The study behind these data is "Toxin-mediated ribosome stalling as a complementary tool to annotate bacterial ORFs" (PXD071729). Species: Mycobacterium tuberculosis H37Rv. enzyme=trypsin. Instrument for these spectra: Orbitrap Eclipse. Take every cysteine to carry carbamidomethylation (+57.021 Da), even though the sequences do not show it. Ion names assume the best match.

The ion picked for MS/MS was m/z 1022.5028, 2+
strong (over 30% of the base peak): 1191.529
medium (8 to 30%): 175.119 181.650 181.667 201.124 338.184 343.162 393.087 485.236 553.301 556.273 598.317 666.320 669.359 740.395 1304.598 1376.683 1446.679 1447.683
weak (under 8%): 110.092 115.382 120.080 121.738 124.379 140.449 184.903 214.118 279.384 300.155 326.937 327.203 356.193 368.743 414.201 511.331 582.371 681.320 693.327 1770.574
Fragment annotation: 175.119 y(1)+ +R; 666.320 y(6)+; 1191.529 y(11)+; 1304.598 y(12)+ +L; 1446.679 y(14)+ +AA; 343.162 b(4)+; 414.201 b(5)+ +A; 485.236 b(6)+ +A; 598.317 b(7)+ +I; 669.359 b(8)+ +A; 740.395 b(9)+ +A; 214.118 internal AAA; 327.203 internal AAAI; 120.080 imm F; 1447.683 y(14)+ M+1
What it could be: {"AAEAAAIAALPPSEDFESGAR": 0.90}
Modifications: none
Formula: C88H138N24O32
Calculated mass: 2042.9909 Da
Matched intensity: 57%
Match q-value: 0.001
From protein: Trk system potassium uptake protein TrkA (ceoB, I6XF25)